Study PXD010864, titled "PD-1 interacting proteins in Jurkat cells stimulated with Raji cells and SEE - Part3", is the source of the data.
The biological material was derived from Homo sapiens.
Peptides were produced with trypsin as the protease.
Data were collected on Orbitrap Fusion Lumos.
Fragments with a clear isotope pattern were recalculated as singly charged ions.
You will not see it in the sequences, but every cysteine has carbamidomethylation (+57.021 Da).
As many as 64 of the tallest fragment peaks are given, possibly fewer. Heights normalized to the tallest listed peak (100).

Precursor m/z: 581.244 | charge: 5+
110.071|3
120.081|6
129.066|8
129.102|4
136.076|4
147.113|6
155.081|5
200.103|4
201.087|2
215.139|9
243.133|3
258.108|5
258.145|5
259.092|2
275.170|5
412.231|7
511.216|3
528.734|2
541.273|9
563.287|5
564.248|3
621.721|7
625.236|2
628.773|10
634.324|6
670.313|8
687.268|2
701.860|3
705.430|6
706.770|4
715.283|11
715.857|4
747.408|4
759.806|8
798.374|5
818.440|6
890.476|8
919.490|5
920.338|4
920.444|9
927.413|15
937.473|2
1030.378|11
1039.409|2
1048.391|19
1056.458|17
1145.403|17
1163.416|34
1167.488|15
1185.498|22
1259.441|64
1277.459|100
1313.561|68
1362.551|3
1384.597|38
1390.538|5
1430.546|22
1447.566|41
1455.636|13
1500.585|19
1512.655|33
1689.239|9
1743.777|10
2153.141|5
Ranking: {"EGPGPEDTVQDNLGAAGAEEEQEEHQK and a calcium ion in place of two protons (+37.947 Da), position not fixed by the fragments": "90%"}
From protein: Lymphocyte-specific protein 1 (LSP1, P33241)
Location: 143-169
Protein's organism: Homo sapiens
Annotated peaks: 147.11 [y1], 275.17 [y2], 412.23 [y3], 541.27 [y4], 670.31 [y5], 798.37 [y6], 927.41 [y7], 1056.46 [y8], 528.73 [y8++], 1185.50 [y9], 628.77 [y10++], 1313.56 [y11], 1384.60 [y12], 1455.64 [y13], 1512.66 [y14], 920.34 [b9], 1048.39 [b10], 1163.42 [b11], 1277.46 [b12], 1390.54 [b13], 1447.57 [b14], 129.10 [y1-H2O], 258.15 [y2-NH3], 1167.49 [y9-H2O], 1030.38 [b10-H2O], 1145.40 [b11-H2O], 1259.44 [b12-H2O], 1430.55 [b14-NH3], 1500.59 [b15-H2O], 1362.55 [a13], 129.07 [int(GA)], 155.08 [int(GP)], 200.10 [int(GAA)], 201.09 [int(AE)], 258.11 [int(EQ)], 259.09 [int(EE)], 110.07 [immonium H]